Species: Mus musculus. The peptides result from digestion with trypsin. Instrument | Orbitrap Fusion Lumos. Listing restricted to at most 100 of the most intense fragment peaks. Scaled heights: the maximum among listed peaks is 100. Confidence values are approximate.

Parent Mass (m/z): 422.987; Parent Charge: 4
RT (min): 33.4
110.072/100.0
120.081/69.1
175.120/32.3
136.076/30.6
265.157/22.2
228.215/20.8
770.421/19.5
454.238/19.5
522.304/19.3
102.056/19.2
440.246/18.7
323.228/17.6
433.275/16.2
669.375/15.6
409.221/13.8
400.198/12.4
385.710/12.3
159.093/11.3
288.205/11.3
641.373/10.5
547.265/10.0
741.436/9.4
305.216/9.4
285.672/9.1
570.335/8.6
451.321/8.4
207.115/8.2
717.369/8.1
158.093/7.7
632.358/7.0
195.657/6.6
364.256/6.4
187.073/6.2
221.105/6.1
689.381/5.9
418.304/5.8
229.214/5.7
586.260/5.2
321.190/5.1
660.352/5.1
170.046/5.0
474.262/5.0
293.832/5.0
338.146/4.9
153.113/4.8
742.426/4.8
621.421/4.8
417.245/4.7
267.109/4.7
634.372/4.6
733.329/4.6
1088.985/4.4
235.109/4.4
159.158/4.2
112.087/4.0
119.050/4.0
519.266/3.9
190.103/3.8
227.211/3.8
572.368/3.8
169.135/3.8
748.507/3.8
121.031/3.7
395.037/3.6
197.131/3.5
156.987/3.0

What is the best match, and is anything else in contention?
#1 (tmtpro)-QHAEHIFLSFR, probability 0.99

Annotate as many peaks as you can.
immonium E: 102.06
immonium H: 110.07
immonium R-NH3: 112.09
immonium F: 120.08
y1-NH3: 158.09
y1: 175.12
internal-SF-CO: 207.12
internal-SF: 235.11
internal-EH: 267.11
b2++: 285.67
intact tag: 305.22
b3++: 321.19
internal-HAE: 338.15
b4++: 385.71
y3: 409.22
b1: 433.28
b5++: 454.24
y4: 522.30
b2: 570.34
b3: 641.37
y5: 669.38
a4: 742.43
b4: 770.42

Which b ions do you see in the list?
b1, b2, b3, b4 and b5.

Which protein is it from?
Exportin-4 (Xpo4, Q9ESJ0), residues 35 to 45.

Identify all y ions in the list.
y1, y3, y4 and y5.

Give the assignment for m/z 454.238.
The ion at m/z 454.238 is b5++, corresponding to the first 5 residues (QHAEH), charge 2+.